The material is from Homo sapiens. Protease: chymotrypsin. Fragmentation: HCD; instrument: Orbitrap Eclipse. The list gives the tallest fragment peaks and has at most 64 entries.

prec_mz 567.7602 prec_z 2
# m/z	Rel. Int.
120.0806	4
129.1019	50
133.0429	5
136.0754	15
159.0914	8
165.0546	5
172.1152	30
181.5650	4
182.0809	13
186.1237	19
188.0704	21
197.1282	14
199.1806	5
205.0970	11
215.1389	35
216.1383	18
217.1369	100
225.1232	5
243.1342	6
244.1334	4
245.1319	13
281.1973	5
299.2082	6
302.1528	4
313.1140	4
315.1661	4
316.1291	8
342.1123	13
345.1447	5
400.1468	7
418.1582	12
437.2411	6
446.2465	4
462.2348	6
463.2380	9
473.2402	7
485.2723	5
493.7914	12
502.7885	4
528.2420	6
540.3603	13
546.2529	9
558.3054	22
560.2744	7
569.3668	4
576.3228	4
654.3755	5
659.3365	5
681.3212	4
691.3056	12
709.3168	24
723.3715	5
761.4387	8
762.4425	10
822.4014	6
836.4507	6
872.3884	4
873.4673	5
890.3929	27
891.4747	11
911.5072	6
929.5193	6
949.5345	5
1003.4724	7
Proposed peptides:
  MLGGTDSKYY - near certain
PTMs: none
Formula: C50H75N11O17S
Calculated monoisotopic mass: 1133.5063 Da
Matched intensity: 27%
Backbone bonds with an ion: 7 of 9
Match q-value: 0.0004
Species: Homo sapiens
Observed mass: 1133.506 Da
Order taken from the database: G4-D6
Fragment annotation: 217.1369 is a2, 890.3929 is y8, 136.0754 is imm. Y, 245.1319 is b2, 182.0809 is y1, 560.2744 is y4, 1003.4724 is y9, 473.2402 is y3, 345.1447 is y2, 302.1528 is b3
Likely co-fragmented peptide: GKLLDKVQAY (2+), giving 186.1237 is b2, 299.2082 is b3, 723.3715 is y6, 836.4507 is y7, 949.5345 is y8